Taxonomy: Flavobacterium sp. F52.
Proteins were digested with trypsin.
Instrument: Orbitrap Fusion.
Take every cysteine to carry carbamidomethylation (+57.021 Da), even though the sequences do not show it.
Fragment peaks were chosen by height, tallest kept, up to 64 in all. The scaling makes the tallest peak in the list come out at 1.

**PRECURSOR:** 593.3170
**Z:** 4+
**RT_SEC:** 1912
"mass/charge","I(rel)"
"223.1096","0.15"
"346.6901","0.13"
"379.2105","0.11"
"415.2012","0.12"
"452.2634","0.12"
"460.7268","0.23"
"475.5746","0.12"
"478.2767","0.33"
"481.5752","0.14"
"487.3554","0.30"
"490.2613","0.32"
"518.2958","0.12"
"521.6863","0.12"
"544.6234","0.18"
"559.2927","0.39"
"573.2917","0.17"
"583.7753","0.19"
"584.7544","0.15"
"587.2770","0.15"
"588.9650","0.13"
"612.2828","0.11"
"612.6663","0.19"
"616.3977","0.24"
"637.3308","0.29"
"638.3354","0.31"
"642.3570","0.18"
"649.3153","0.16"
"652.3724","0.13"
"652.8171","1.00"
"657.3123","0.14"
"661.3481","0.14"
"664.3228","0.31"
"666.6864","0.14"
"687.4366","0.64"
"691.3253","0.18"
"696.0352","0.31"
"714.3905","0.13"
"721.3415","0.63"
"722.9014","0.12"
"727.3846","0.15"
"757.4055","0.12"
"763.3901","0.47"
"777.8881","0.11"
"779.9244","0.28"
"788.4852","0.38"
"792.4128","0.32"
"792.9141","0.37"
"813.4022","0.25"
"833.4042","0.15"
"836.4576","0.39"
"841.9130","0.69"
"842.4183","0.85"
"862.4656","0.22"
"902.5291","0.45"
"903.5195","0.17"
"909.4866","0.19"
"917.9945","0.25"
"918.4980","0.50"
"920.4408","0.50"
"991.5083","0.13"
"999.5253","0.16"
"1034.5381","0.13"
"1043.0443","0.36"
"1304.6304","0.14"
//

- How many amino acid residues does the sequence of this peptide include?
  21 residues.

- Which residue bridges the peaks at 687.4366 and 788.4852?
  A residue mass of 101.0477, that of threonine (T), matches the observed gap of 101.0486.

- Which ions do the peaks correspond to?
  b15^2+ 842.4183, y6 687.4366, y16^2+ iso1 918.4980, y8 902.5291, y15^2+ 836.4576, y7 788.4852, y18^2+ 1043.0443, y4 487.3554, y14^2+ 779.9244, y16^2+ 917.9945, y5 616.3977, y16-NH3^2+ 909.4866, y17^2+ 999.5253, b15-H2O^2+ 833.4042, y17^3+ 666.6864, y18-NH3^2+ 1034.5381, y13-NH3^2+ 714.3905, y13^2+ 722.9014

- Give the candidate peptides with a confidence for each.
  TAISYYLNKGDEINTAEIVKK (very strong, 99%)

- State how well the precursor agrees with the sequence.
  Calculated m/z: 593.3192; error: -3.8 ppm.